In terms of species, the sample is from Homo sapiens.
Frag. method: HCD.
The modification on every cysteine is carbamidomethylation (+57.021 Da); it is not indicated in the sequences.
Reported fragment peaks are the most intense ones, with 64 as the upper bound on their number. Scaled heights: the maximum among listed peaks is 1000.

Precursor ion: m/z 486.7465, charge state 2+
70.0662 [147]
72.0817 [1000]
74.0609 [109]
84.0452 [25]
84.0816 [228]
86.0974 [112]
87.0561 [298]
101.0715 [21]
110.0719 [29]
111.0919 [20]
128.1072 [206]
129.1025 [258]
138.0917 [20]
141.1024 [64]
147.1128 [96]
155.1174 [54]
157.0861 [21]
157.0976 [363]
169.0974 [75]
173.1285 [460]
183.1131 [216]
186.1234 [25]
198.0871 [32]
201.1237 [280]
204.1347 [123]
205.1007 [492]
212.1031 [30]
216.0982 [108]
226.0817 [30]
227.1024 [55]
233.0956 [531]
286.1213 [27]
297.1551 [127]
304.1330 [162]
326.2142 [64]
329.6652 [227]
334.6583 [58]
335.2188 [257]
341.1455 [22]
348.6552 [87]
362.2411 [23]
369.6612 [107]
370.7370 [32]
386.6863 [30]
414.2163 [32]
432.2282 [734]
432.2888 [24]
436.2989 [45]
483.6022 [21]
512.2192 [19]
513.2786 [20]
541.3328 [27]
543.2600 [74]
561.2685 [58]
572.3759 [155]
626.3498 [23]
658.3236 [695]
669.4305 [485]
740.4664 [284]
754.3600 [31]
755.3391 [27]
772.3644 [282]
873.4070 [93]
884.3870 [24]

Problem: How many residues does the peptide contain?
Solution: It has 9 residues.

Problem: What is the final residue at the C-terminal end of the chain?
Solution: Lysine (K)

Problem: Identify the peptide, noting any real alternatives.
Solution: VTNPEPMGK, very high

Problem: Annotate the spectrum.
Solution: P immonium (70.07), V immonium (72.08), T immonium (74.06), E-18 immonium (84.05), K-17 immonium (84.08), N immonium (87.06), y1-18 (129.10), y1 (147.11), a2 (173.13), b2-18 (183.11), y2-18 (186.12), internal-TN-18 (198.09), b2 (201.12), y2 (204.13), internal-NP (212.10), internal-TN (216.10), internal-PE (227.10), internal-PMG (286.12), b3-18 (297.16), y6^2+ (329.67), internal-NPE (341.15), y7^2+ (386.69), y4-18 (414.22), y4 (432.23), internal-PEPMG (512.22), y5-18 (543.26), y5 (561.27), y6 (658.32), y7-18 (754.36), y7-17 (755.34), y7 (772.36), y8 (873.41)

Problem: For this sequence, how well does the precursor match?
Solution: By calculation the m/z is 486.7446, which means an error of +3.9 ppm.

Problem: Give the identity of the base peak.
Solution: The peak at m/z 72.0817 comes from V immonium, that is, the immonium ion of valine.